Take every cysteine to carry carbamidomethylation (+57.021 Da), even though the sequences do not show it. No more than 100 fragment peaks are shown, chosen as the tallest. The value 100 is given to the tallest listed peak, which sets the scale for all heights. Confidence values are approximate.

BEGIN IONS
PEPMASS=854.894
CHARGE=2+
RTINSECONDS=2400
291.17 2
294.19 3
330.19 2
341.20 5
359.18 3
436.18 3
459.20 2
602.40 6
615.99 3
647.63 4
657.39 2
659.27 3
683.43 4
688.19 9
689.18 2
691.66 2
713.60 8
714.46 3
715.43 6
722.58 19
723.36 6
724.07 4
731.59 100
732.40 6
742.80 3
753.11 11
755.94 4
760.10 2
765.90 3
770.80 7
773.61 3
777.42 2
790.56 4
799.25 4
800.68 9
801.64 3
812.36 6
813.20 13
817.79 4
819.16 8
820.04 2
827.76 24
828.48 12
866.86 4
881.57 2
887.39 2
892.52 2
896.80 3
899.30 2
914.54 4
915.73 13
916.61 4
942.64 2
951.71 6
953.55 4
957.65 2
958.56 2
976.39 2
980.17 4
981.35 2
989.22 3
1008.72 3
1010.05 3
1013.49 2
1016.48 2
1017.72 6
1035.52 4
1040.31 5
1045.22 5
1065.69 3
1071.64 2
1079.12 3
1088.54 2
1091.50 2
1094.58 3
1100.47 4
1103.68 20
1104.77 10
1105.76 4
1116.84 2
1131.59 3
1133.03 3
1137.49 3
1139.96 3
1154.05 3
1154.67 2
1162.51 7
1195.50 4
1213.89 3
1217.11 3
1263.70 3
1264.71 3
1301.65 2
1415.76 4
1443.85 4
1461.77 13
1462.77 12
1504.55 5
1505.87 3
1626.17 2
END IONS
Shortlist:
- SCPTCSTSLLNGHFK [99%]
Modifications: only the fixed ones
Bonds covered: 8 of 14
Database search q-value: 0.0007
Taxon: Homo sapiens
Measured neutral mass: 1707.773 Da
Order not fixed by the main ion series: S1-C2, P3-T4, S6-T7, N11-H13, F14-K15
Peak assignments: 731.59 [y13^2] | 1103.68 [y10] | 722.58 [y13-H2O^2] | 1461.77 [y13] | 915.73 [y8] | 828.48 [y7] | 1462.77 [y13 isotope] | 1104.77 [y10 isotope] | 715.43 [y6] | 602.40 [y5] | 1443.85 [y13-H2O] | 916.61 [y8 isotope] | 1415.76 [b13] | 1263.70 [y11] | 1264.71 [y11 isotope] | 294.19 [y2] | 976.39 [b9-H2O]

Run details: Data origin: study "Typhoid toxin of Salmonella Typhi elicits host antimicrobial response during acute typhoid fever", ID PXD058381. The biological material was derived from Homo sapiens. The sample: material: blood plasma, immunodepleted of 14 abundant proteins. The sample was digested using trypsin. Instrument = LTQ Orbitrap Elite; fragmentation = CID. Low-resolution MS/MS; allow 0.5 m/z on fragment masses.